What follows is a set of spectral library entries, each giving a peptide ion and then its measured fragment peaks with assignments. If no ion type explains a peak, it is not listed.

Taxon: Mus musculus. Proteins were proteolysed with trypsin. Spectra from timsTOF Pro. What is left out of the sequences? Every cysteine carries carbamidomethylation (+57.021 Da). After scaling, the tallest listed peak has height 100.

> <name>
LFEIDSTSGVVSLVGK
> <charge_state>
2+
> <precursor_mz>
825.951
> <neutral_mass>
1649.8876
mass	Intensity	assignment
261.162	17.9	b2
390.203	100.0	b3
416.290	23.4	y4
505.232	24.8	FEID internal
602.388	41.4	y6
618.313	29.2	b5
701.459	16.5	y7
705.344	18.0	b6
758.476	67.0	y8
788.395	16.1	b7-18
845.508	69.4	y9
950.446	14.1	b9
1033.591	73.7	y11
1049.523	14.6	b10
1148.618	92.9	y12
1537.809	31.6	y15
$$$$
ID confidence: 0.99